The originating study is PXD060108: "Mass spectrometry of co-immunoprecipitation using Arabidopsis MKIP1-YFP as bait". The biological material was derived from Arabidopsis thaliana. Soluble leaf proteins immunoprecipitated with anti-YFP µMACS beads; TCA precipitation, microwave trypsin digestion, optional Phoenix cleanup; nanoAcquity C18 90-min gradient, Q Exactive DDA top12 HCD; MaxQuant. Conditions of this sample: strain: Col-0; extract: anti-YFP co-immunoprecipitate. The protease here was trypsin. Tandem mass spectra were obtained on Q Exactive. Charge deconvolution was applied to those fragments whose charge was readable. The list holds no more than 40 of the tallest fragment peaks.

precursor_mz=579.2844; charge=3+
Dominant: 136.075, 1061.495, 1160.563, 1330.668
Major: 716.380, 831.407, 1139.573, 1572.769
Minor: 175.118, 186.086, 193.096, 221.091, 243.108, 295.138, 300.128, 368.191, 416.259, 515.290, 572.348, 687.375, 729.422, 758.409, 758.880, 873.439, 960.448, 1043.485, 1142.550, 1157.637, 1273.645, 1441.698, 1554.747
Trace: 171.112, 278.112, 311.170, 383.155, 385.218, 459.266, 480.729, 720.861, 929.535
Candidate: YGGQGIVTEDHYLQR (near certain, 99%)
Precursor mass error: -0.7 ppm
Matched intensity: 79%
Bond coverage: 12 of 14
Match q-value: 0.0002
Residues the ladder does not order: H11-Y12, L13-Q14
Peaks accounted for: 175.118: y1 +R, 416.259: y3 +LQ, 716.380: y5 +HY, 831.407: y6 +D, 960.448: y7 +E, 480.729: y7(2+), 1061.495: y8 +T, 1160.563: y9 +V, 1273.645: y10 +I, 1330.668: y11 +G, 1572.769: y14 +GGQ, 221.091: b2 +YG, 278.112: b3 +G, 1043.485: y8-H2O, 1142.550: y9-H2O, 1441.698: y12-NH3, 720.861: y12-H2O(2+), 1554.747: y14-H2O, 193.096: a2, 171.112: internal-GI, 186.086: internal-GQ, 243.108: internal-GGQ, 300.128: internal-GGQG, 136.075: Y immonium